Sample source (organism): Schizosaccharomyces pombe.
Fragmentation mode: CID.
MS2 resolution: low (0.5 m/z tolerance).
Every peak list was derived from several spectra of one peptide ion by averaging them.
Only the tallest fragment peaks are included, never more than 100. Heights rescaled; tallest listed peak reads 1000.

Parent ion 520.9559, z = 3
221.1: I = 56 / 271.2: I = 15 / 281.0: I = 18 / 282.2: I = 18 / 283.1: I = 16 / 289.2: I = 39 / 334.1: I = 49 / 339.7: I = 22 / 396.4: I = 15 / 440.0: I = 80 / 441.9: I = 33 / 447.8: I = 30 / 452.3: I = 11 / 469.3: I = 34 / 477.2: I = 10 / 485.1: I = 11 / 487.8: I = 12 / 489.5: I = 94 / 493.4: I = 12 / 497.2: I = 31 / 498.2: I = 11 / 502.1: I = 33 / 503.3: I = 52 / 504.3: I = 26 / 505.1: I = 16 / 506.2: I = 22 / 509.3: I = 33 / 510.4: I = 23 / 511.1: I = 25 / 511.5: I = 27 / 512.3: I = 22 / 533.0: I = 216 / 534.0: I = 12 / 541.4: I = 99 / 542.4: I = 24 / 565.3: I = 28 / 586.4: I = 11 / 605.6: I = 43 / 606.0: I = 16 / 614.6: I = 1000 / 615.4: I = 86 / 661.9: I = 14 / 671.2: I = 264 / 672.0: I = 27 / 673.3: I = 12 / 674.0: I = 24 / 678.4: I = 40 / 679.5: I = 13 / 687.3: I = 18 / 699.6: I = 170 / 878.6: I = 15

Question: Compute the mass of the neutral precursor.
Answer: The neutral mass is 1559.846 Da, from (m/z − 1.00728) × 3.

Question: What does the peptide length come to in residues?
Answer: Its length is 14 residues.

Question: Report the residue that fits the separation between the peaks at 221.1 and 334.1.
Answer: Delta = 113.0; match: leucine or isoleucine (L/I) (residue mass 113.1).

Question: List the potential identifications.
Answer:
1. YGIYSVSLHPGVIR (confidence 99%)

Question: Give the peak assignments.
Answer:
| m/z | ion |
|---|---|
| 614.6 | y11(2+) |
| 671.2 | y12(2+) |
| 533.0 | y10(2+) |
| 699.6 | y13(2+) |
| 541.4 | y5 |
| 489.5 | y9(2+) |
| 440.0 | y8(2+) |
| 221.1 | b2 |
| 334.1 | b3 |
| 678.4 | y6 |
| 497.2 | b4 |
| 542.4 | y5 isotope |
| 339.7 | y6(2+) |
| 679.5 | y6 isotope |
| 498.2 | b4 isotope |